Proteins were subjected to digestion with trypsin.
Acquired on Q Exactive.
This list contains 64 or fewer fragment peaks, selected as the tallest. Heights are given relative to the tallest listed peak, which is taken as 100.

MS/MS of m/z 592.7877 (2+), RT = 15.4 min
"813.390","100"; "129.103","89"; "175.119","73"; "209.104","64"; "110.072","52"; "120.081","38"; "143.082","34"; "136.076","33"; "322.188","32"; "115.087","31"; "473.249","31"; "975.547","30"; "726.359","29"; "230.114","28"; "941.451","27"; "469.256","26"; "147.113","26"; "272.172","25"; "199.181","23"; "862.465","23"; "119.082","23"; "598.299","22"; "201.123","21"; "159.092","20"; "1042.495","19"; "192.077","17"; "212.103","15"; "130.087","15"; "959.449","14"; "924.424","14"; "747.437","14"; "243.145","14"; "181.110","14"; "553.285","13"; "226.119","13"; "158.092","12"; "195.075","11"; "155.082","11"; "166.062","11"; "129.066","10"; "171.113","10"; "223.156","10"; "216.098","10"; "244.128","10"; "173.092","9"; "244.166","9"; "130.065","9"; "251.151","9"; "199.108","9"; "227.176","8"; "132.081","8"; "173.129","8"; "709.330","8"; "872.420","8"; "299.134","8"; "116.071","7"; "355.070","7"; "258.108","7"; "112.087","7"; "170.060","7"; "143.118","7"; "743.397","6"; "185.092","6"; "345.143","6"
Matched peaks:
  175.119 y1 +R
  322.188 y2 +F
  469.256 y3 +F
  598.299 y4 +E
  726.359 y5 +Q
  813.390 y6 +S
  941.451 y7 +Q
  1042.495 y8 +T
  143.082 b2 +AA
  244.128 b3 +T
  158.092 y1-NH3
  709.330 y5-NH3
  924.424 y7-NH3
  226.119 b3-H2O
  115.087 a2
  345.143 internal-SQE
  112.087 imm. R-NH3
  120.081 imm. F
Leading candidate: AATQSQEFFR - 99%
Modifications: none; Formula: C52H77N15O17; Cleavages seen: 8 of 9; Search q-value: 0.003